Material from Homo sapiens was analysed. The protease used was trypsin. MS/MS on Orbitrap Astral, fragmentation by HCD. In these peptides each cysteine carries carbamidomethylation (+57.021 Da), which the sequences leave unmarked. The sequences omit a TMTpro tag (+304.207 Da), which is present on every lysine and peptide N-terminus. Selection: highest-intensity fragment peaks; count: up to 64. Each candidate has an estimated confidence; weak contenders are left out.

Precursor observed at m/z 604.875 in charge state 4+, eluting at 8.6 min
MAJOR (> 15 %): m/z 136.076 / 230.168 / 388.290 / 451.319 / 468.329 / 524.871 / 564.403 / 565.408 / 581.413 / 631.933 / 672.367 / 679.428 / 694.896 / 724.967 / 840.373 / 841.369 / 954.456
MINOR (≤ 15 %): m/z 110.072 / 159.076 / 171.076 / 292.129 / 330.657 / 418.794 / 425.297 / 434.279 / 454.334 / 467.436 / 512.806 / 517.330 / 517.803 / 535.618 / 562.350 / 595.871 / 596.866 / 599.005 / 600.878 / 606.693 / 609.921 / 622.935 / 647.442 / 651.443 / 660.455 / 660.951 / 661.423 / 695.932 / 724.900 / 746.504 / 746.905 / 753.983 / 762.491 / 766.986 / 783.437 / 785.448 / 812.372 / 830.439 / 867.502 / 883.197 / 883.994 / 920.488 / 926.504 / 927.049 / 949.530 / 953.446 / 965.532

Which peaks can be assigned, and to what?
y1 +K = 451.319, y2 +L = 564.403, y3 +D = 679.428, y5 +ST = 867.502, b2++ +KV = 418.794, b3++ +V = 468.329, b4++ +L = 524.871, b5++ +L = 581.413, b6++ +T = 631.933, b8++ +GE = 724.967, b12++ = 927.049, y3-H2O = 661.423, b6-H2O++ = 622.935, b7-H2O++ = 651.443, b9-NH3++ = 766.986, internal TG = 159.076

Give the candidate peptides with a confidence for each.
KVVLLTGETSTDLK
How sure: 99%

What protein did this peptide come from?
U5 small nuclear ribonucleoprotein 200 kDa helicase (SNRNP200, O75643), residues 1404 to 1417.